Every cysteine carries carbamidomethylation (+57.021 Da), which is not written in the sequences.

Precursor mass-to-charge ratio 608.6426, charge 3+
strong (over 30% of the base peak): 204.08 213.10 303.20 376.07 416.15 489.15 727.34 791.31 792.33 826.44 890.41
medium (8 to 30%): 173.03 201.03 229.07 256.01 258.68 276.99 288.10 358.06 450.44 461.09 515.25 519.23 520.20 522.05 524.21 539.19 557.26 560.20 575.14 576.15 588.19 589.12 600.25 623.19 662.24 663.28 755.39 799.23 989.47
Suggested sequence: VTDASTMEVVEM(+15.99)VLVGK (prob. 0.99)
Mods: oxidation on M12
Calculated monoisotopic mass: 1822.9056 Da
Explained intensity: 50%
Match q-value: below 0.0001
Order taken from the database: V1-T2, A4-T6, G16-K17
Ions assigned: 173.03 is a2, 201.03 is b2, 204.08 is y2, 288.10 is a3, 303.20 is y3, 416.15 is y4, 515.25 is y5, 557.26 is b6-H2O, 560.20 is y10++, 575.14 is b6, 662.24 is y6, 755.39 is y14++, 791.31 is y7, 792.33 is y7 isotope, 890.41 is y8, 989.47 is y9

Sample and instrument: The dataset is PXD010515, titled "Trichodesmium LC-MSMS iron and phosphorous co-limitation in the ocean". Organism of origin: Trichodesmium erythraeum IMS101. Conditions of this sample: strain: IMS101. Peptides were generated by digestion with trypsin. Mass spectrometer: Orbitrap Fusion. MS2 resolution: low (0.5 m/z tolerance).